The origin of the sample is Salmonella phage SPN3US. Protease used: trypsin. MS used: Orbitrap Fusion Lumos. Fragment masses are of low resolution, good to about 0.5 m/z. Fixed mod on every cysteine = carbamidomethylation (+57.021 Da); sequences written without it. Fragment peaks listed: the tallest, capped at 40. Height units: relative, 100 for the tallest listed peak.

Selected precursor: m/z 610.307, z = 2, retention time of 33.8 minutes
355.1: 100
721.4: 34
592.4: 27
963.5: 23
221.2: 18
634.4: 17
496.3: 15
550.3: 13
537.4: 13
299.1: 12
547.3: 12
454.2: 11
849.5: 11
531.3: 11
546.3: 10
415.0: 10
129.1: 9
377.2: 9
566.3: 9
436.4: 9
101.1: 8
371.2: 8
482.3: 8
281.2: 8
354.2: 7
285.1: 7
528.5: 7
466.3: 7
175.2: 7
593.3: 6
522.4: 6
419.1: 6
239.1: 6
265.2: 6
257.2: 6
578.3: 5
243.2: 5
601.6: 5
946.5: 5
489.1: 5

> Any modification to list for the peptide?
No, none.

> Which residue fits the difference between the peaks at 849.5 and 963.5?
A gap of 114.0 fits asparagine (N), residue mass 114.0.

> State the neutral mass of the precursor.
1218.599 Da, i.e. (m/z − 1.00728) × 2.

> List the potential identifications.
GAQNQSSGLTTR (0.99)

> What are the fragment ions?
721.4: y7
963.5: y9
634.4: y6
537.4: y10-H2O²⁺
547.3: y5
849.5: y8
546.3: y10²⁺
129.1: b2
377.2: y3
101.1: a2
371.2: b4
482.3: b5-NH3 or y9²⁺
354.2: b4-NH3
175.2: y1
239.1: b3-H2O
257.2: b3
946.5: y9-NH3

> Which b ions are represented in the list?
b2, b3 and b4.

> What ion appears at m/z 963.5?
The ion at m/z 963.5 is y9, corresponding to the last 9 residues (NQSSGLTTR), charge 1+.